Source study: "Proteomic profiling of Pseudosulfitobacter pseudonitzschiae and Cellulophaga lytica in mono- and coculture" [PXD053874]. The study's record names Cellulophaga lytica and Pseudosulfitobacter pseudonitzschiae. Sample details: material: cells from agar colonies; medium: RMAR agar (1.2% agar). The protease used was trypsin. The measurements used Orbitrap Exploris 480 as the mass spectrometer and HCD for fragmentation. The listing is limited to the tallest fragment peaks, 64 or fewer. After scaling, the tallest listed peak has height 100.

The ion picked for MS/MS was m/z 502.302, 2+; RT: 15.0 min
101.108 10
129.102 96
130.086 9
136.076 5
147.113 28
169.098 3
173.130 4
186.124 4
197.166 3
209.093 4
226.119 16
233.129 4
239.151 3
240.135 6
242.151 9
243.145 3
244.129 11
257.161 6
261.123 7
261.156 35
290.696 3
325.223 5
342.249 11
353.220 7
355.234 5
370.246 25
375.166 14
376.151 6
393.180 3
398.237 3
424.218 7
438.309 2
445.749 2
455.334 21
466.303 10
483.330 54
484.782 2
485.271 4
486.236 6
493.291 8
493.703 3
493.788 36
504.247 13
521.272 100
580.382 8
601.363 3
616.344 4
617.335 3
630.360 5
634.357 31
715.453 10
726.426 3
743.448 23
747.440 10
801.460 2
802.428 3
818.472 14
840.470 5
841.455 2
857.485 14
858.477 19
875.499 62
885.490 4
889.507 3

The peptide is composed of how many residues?
9 residues in total.

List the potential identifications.
KGAILPYNK (prob. 0.99)

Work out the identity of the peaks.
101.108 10 a1
129.102 96 y1-18
130.086 9 y1-17
136.076 5 imm Y
147.113 28 y1
169.098 3 b2-17
173.130 4 ?
186.124 4 b2
197.166 3 ?
209.093 4 ?
226.119 16 ?
233.129 4 int(PY-28)
239.151 3 b3-18
240.135 6 b3-17
242.151 9 int(GAI)
243.145 3 y2-18
244.129 11 y2-17
257.161 6 b3
261.123 7 int(PY)
261.156 35 y2
290.696 3 b6(2+)
325.223 5 ?
342.249 11 a4
353.220 7 b4-17
355.234 5 int(GAIL)
370.246 25 b4
375.166 14 int(PYN)
376.151 6 ?
393.180 3 ?
398.237 3 ?
424.218 7 y3
438.309 2 ?
445.749 2 ?
455.334 21 a5
466.303 10 b5-17
483.330 54 b5
484.782 2 ?
485.271 4 ?
486.236 6 ?
493.291 8 precursor-18(2+)
493.703 3 ?
493.788 36 precursor-17(2+)
504.247 13 y4-17
521.272 100 y4
580.382 8 b6
601.363 3 ?
616.344 4 ?
617.335 3 y5-17
630.360 5 ?
634.357 31 y5
715.453 10 a7
726.426 3 b7-17
743.448 23 b7
747.440 10 y6
801.460 2 ?
802.428 3 ?
818.472 14 y7
840.470 5 b8-17
841.455 2 ?
857.485 14 b8
858.477 19 y8-17
875.499 62 y8
885.490 4 ?
889.507 3 ?

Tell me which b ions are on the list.
b2, b3, b4, b5, b6, b7 and b8.

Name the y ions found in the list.
y1, y2, y3, y4, y5, y6, y7 and y8.

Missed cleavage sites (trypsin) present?
Total missed: 1 (after K1).

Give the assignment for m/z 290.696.
m/z 290.696, ion b6(2+), the first 6 residues (KGAILP), charge 2+.